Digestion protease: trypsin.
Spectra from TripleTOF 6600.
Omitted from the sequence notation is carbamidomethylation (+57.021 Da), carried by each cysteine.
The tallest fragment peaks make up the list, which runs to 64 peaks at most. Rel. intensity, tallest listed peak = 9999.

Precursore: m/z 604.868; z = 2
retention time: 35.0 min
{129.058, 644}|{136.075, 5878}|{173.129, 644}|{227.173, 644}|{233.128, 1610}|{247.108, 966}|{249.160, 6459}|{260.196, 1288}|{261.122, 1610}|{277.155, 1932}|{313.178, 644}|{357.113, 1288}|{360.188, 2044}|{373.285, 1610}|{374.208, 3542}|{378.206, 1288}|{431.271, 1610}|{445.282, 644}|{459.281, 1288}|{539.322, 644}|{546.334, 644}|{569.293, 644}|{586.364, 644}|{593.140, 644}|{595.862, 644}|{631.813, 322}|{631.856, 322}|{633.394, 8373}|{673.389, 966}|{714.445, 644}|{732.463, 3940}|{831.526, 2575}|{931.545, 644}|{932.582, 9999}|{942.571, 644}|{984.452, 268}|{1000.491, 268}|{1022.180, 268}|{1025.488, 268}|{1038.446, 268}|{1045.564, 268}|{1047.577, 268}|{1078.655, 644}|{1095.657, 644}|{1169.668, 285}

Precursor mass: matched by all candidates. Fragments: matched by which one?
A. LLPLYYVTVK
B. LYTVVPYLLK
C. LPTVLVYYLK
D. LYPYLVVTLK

The answer is B. Matched b and y ions by option: 2 for A, 10 for B, 2 for C and 5 for D.

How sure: 0.99
Interpreted peaks:
- immonium Y, 136.075
- internal-LL, 227.173
- internal-PY-CO, 233.128
- a2, 249.160
- y2, 260.196
- internal-PY, 261.122
- b2, 277.155
- b3-H2O, 360.188
- y3, 373.285
- internal-PYL, 374.208
- b3, 378.206
- y9-H2O(2+), 539.322
- prec-H2O(2+), 595.862
- y5, 633.394
- b6, 673.389
- y6, 732.463
- y7, 831.526
- b8-H2O, 931.545
- y8, 932.582
- y9, 1095.657